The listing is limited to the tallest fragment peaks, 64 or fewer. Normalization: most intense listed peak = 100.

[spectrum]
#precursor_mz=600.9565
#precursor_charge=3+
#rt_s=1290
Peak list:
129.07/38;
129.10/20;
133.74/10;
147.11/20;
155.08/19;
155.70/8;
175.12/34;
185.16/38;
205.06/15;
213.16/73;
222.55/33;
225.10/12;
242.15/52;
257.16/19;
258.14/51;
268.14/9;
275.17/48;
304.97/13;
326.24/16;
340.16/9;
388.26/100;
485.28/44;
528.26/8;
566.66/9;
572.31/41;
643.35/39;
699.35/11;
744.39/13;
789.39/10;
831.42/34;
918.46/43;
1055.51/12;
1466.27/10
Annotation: {"y1 +R": 175.12, "y4 +PVN": 485.28, "y5 +S": 572.31, "y6 +A": 643.35, "y7 +T": 744.39, "y8 +S": 831.42, "y9 +S": 918.46, "y10 +H": 1055.51, "y10^2+": 528.26, "y13^2+ +ITQ": 699.35, "b2 +AG": 129.07, "b5-CH4SO": 340.16}
Sequences that fit:
#1 AGAGM[Oxidation]ITQHSSTASPVNR (confidence 99%)
Modified residues: oxidation on M5
Formula: C72H121N25O27S
Error: -6.0 ppm
Intensity explained: 36%
Backbone bonds with an ion: 10 of 17
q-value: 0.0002
Protein: SAFB-like transcription modulator (Sltm, Q8CH25)
Residues: 986-1003
Organism: Mus musculus
Order taken from the database: A1-G2, A3-M5, I6-Q8, P15-N17

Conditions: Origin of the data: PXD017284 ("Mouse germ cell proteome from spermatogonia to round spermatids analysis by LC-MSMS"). The biological source of the sample is Mus musculus. Conditions of this sample: material: male germ cells; fraction: fraction 4. Digestion: trypsin. The fragmentation method was HCD, and the measurements were made on Q Exactive HF.